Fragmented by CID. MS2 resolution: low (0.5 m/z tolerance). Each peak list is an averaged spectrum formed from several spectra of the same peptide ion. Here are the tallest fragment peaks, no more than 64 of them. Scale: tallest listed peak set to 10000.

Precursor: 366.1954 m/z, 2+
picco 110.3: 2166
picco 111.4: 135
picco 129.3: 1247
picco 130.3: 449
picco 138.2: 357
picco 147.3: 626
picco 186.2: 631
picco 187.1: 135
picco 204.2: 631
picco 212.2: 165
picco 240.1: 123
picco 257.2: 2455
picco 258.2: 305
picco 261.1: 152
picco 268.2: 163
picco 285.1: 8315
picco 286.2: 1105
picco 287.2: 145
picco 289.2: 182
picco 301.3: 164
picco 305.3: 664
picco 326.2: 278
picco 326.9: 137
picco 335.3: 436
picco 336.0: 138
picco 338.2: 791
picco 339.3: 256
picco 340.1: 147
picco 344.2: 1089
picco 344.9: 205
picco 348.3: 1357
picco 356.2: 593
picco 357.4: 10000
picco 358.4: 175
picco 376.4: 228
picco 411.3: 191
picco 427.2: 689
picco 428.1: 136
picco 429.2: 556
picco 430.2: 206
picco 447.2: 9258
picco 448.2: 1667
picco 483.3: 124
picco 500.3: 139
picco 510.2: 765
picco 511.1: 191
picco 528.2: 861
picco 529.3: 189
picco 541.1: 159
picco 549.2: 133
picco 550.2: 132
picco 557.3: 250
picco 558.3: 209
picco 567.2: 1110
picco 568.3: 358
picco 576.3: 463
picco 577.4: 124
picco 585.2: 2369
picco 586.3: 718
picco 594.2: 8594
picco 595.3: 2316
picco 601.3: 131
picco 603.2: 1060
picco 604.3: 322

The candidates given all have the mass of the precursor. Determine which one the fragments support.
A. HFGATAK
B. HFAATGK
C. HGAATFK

Answer: B

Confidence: very high
Annotation: 186.2 (y2-H2O), 204.2 (y2), 257.2 (a2), 285.1 (b2), 305.3 (y3), 338.2 (b3-H2O), 356.2 (b3), 357.4 (precursor-H2O++), 427.2 (b4), 428.1 (b4 13C), 429.2 (y5-H2O), 447.2 (y5), 448.2 (y5 13C), 510.2 (b5-H2O), 511.1 (b5-H2O 13C), 528.2 (b5), 529.3 (b5 13C), 557.3 (a6), 567.2 (b6-H2O), 568.3 (b6-H2O 13C), 576.3 (y6-H2O), 577.4 (y6-H2O 13C), 585.2 (b6), 586.3 (b6 13C), 594.2 (y6), 595.3 (y6 13C)